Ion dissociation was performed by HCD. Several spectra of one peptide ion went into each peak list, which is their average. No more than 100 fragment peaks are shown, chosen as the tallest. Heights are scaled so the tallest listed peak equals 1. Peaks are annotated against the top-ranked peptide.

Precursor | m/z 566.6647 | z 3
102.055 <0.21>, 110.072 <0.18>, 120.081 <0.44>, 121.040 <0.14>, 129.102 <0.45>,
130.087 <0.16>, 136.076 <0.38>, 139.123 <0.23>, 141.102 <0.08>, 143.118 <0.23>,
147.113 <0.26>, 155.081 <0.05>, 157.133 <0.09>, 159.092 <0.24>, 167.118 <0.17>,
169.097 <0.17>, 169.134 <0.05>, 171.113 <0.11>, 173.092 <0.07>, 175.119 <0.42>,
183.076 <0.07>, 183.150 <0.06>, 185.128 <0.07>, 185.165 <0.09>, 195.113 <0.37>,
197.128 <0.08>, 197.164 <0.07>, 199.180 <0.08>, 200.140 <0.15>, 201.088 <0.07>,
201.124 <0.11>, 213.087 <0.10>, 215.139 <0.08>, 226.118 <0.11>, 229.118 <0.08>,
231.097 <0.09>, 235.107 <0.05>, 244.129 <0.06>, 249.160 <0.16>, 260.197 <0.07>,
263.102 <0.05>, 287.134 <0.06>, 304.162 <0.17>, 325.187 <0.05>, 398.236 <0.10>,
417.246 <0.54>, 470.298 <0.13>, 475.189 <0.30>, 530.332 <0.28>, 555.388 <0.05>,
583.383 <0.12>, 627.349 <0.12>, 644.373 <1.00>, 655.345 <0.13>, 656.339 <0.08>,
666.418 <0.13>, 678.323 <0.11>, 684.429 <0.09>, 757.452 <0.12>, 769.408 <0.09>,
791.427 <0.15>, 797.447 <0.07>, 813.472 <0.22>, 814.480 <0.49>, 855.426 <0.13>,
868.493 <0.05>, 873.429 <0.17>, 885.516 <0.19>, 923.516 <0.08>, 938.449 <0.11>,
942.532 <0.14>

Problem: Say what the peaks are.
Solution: 102.055: immonium E | 175.119: y1 | 287.134: y2-NH3 | 304.162: y2 | 398.236: b7-H2O²⁺ | 417.246: y3 | 470.298: b4 | 530.332: y4 | 555.388: a5 | 583.383: b5 | 627.349: y5-NH3 | 644.373: y5 | 666.418: b6-H2O | 684.429: b6 | 757.452: y6 | 797.447: y7-NH3 | 813.472: b7 | 814.480: y7 | 868.493: y8-NH3 | 885.516: y8 | 923.516: b9-H2O

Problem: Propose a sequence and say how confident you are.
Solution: KVEILTEAGINIIER
ID confidence: very strong
Close rivals: none found

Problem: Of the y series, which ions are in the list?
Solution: y1, y2, y3, y4, y5, y6, y7 and y8.

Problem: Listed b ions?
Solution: b4, b5, b6 and b7.

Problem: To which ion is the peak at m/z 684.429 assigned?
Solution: mz=684.429; ion=b6; description=the first 6 residues (KVEILT), charge 1+